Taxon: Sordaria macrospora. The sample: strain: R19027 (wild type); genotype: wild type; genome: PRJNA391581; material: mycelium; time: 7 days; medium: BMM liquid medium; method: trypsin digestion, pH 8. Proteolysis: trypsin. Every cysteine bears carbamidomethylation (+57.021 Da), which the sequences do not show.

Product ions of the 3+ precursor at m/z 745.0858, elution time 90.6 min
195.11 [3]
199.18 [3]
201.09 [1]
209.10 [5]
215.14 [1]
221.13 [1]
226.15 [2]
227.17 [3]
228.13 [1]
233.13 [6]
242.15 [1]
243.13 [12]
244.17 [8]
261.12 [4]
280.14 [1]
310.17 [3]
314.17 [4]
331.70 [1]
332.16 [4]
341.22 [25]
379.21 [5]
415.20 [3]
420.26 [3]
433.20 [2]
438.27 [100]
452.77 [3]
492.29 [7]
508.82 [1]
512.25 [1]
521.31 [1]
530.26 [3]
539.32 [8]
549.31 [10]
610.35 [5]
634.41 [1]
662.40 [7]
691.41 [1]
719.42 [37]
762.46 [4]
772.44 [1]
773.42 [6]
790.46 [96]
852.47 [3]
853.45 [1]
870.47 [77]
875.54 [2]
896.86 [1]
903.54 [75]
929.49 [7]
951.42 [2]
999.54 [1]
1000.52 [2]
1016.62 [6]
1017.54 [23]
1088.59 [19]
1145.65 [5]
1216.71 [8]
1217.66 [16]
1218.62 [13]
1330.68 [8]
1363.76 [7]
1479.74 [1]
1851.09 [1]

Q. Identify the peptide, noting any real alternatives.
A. HAAVLGLGALIEAFPYATPPPK 0.99

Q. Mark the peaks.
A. 438.27 = y4, 790.46 = b9, 870.47 = y8, 903.54 = b10, 719.42 = b8, 341.22 = y3, 1017.54 = y9, 1088.59 = y10, 243.13 = int. IE, 549.31 = b6, 1216.71 = b13, 244.17 = y2, 539.32 = y5, 662.40 = b7, 492.29 = b5, 1363.76 = b14, 773.42 = y7, 233.13 = int. PY-CO, 1016.62 = b11, 379.21 = b4, 610.35 = y6, 209.10 = b2, 261.12 = int. PY, 314.17 = int. IEA, 332.16 = int. PYA, 762.46 = a9, 199.18 = int. LI-CO, 227.17 = int. LI, 420.26 = y4-H2O, 195.11 = int. PP, 530.26 = int. PYATP, 852.47 = y8-H2O, 875.54 = a10, 1000.52 = y9-NH3, 226.15 = y2-H2O, 215.14 = int. IE-CO, 242.15 = int. AAV, 772.44 = b9-H2O, 853.45 = y8-NH3, 999.54 = y9-H2O, 508.82 = b11(2+), 280.14 = b3, 634.41 = a7, 201.09 = int. EA, 228.13 = int. GLG, 331.70 = b7(2+), 521.31 = y5-H2O

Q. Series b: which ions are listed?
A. b2, b3, b4, b5, b6, b7, b8, b9, b10, b11, b13 and b14.

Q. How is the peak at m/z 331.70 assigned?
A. Assignment for m/z 331.70: b7(2+), i.e. the first 7 residues (HAAVLGL), charge 2+.

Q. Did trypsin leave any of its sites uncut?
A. No missed sites.

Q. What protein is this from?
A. Uncharacterized protein (SMACR_03336, A0A8S8ZG01), residues 1869 to 1890.